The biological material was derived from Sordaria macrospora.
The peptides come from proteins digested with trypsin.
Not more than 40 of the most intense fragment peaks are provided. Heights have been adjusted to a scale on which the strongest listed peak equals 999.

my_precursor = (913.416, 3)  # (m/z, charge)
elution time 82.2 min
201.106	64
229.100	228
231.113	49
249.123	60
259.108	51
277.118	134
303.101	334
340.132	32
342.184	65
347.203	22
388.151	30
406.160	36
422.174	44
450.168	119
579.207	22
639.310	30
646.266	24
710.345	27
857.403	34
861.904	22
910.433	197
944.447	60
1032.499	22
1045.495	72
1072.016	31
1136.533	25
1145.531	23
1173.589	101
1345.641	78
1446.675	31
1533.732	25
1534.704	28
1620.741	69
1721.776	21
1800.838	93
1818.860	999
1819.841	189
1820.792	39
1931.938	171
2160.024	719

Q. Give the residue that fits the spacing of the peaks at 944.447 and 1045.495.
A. Taking the difference yields 101.048, in agreement with threonine (T), residue mass 101.048.

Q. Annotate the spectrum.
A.
347.203	y3 +TAR
639.310	y5 +YE
710.345	y6 +A
857.403	y7 +F
944.447	y8 +S
1045.495	y9 +T
1173.589	y10 +K
1345.641	y12 +GD
1446.675	y13 +T
1533.732	y14 +S
1620.741	y15 +S
1721.776	y16 +T
1818.860	y17 +P
1931.938	y18 +I
2160.024	y20 +PM
303.101	b2 +(ac)-ME
450.168	b3 +F
579.207	b4 +E
1800.838	y17-H2O
1072.016	y20-NH3++
1136.533	y21-NH3++
422.174	a3
201.106	int. PM-CO
229.100	int. PM
249.123	int. EF-CO
259.108	int. EF-H2O
277.118	int. EF
342.184	int. PMI
388.151	int. EFE-H2O
406.160	int. EFE

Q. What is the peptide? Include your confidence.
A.
  (ac)-MEFEPMIPTSSTGDKTSFAYETAR 99%

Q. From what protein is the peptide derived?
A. Sugar phosphate phosphatase (SMACR_08203, A0A8S8ZD29), residues 1 to 24.

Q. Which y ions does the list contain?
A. y3, y5, y6, y7, y8, y9, y10, y12, y13, y14, y15, y16, y17, y18 and y20.

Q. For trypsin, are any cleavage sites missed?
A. Yes; the enzyme missed 1, after K15.